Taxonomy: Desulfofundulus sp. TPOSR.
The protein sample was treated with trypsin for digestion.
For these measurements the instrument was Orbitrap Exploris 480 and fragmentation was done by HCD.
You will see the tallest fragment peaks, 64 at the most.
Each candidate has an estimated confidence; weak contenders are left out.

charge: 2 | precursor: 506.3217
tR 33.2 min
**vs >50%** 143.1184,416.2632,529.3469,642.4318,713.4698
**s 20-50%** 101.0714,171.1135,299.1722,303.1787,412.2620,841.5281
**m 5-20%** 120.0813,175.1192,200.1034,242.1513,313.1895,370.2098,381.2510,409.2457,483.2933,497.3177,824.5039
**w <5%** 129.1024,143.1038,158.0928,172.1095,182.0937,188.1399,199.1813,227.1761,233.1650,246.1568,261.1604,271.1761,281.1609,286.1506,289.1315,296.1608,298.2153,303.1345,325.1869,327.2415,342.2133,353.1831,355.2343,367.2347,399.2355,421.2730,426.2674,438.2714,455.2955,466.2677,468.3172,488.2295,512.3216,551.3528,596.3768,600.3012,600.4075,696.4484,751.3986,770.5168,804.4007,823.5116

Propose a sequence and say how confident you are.
GLQALILGAR (secure)

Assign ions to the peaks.
101.0714 immonium Q
143.1184 a2
158.0928 y1-NH3
171.1135 b2
172.1095 int. QA-CO
175.1192 y1
199.1813 int. LI-CO
200.1034 int. QA
227.1761 int. LI
242.1513 int. LQ
246.1568 y2
271.1761 a3
281.1609 b3-H2O
286.1506 y3-NH3
298.2153 int. ALI
299.1722 b3
303.1787 y3
313.1895 int. LQA
342.2133 a4
353.1831 b4-NH3
355.2343 int. ILGA
370.2098 b4
399.2355 y4-NH3
416.2632 y4
455.2955 a5
466.2677 b5-NH3
483.2933 b5
497.3177 prec-H2O^2+
512.3216 y5-NH3
529.3469 y5
596.3768 b6
642.4318 y6
696.4484 y7-NH3
713.4698 y7
824.5039 y8-NH3
841.5281 y8

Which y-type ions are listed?
y1, y2, y3, y4, y5, y6, y7 and y8.